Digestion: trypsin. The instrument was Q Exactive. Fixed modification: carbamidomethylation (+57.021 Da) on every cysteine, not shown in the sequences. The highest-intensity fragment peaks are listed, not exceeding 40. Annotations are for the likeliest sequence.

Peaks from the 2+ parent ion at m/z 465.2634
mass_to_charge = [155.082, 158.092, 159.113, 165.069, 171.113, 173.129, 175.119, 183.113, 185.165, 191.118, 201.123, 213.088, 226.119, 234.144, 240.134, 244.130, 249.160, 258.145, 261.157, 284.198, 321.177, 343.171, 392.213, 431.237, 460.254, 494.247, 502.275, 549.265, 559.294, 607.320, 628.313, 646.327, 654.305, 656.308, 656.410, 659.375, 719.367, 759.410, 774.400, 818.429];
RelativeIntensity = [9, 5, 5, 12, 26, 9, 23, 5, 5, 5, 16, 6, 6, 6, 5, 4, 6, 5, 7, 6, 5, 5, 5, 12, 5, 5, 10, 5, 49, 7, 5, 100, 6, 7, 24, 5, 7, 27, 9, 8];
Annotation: 158.09 = y1-NH3+; 171.11 = b2+; 173.13 = LS-CO internal; 175.12 = y1+; 183.11 = LS-H2O internal; 201.12 = LS internal; 240.13 = LSG-H2O internal; 258.15 = LSG internal; 284.20 = b3+; 343.17 = y3-NH3+; 431.24 = y4+; 502.28 = y5+; 559.29 = y6+; 628.31 = y7-H2O+; 646.33 = y7+; 759.41 = y8+
ID: GLLSGAANAR, probability 99%
Modified residues: none
Molecular formula: C38H68N14O13
Mass error: +3.5 ppm
Share of listed intensity explained: 64%
Bonds covered: 6 of 9